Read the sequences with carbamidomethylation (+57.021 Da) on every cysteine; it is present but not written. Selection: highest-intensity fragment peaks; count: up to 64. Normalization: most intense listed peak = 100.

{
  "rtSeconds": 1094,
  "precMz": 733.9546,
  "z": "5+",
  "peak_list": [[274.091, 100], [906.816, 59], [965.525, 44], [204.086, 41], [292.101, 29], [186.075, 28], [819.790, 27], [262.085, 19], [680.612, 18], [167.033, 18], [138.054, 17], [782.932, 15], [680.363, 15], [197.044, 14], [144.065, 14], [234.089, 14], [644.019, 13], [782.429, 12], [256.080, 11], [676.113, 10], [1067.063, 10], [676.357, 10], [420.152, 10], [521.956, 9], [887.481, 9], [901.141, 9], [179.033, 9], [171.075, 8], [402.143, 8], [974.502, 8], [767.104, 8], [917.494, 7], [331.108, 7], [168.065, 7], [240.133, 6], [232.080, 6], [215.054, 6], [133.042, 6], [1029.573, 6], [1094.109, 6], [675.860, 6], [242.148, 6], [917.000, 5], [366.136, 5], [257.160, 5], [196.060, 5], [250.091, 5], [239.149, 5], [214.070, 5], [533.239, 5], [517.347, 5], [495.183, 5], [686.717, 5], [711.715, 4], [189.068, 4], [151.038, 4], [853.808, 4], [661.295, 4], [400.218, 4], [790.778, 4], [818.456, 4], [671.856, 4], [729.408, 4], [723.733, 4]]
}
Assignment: unknown
Measured neutral mass: 3664.737 Da

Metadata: Peptides were produced with chymotrypsin as the protease. Note that the data were acquired on Q Exactive with HCD fragmentation.